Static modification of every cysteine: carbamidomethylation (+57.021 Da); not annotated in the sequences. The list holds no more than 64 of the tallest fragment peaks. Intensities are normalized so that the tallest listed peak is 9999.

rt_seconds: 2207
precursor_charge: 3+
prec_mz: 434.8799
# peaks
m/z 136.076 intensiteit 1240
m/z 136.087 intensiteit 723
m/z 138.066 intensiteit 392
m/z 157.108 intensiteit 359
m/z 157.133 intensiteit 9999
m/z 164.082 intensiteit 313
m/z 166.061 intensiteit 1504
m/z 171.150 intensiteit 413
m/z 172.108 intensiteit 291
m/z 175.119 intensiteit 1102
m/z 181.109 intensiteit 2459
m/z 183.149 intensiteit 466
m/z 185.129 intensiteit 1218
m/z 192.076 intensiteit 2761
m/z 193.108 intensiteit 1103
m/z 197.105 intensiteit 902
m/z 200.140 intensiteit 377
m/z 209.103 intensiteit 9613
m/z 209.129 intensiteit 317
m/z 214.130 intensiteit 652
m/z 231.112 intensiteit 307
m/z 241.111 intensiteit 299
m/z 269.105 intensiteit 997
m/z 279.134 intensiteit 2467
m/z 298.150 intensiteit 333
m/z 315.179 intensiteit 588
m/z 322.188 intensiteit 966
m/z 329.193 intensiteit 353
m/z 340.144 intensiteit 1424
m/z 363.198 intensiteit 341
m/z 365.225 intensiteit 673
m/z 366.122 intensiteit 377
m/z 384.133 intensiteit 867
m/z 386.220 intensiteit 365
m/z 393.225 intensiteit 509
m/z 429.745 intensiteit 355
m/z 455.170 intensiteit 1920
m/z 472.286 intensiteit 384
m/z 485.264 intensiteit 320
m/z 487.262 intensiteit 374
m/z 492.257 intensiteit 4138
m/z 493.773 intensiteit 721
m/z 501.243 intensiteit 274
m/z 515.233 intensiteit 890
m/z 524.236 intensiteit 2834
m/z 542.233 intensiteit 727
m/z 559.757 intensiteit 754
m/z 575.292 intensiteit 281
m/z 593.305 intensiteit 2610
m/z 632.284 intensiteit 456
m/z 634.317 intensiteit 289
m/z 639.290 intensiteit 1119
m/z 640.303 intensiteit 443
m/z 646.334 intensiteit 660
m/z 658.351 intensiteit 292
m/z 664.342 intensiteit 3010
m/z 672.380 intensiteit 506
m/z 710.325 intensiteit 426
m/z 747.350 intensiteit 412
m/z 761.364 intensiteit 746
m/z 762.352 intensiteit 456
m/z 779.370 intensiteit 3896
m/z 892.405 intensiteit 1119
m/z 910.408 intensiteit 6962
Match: AIAHMDATGRPY
ID confidence: high, 99%
Next best: none
Calculated mass: 1301.6187 Da; Specificity: one end was not made by the enzyme; Order taken from the database: A1-I2, G9-R10, P11-Y12
Peak annotations: Imm-Y 136.08, a_2 157.13, int(AH-CO) 181.11, b_2 185.13, int(AH) 209.10, int(GR) 214.13, int(HM-CO) 241.11, int(HM) 269.11, y_2 279.13, int(TGR) 315.18, int(IAH) 322.19, int(AHM) 340.14, int(HMD) 384.13, b_4 393.23, int(AHMD) 455.17, y_4 492.26, y_9-H2O++ 515.23, y_9++ 524.24, y_10++ 559.76, y_5-H2O 575.29, y_5 593.31, b_6 639.29, y_6-H2O 646.33, y_6 664.34, b_7 710.33, y_7-H2O 761.36, y_7 779.37, y_8-H2O 892.41, y_8 910.41

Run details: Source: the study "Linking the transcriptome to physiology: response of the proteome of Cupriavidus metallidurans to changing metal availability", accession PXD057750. The analysed material came from Cupriavidus metallidurans CH34. Recorded for this sample: medium: Tris-buffered mineral salt medium with sodium gluconate. The proteins underwent trypsin digestion. Spectra were acquired by HCD fragmentation; the instrument was Orbitrap Exploris 480.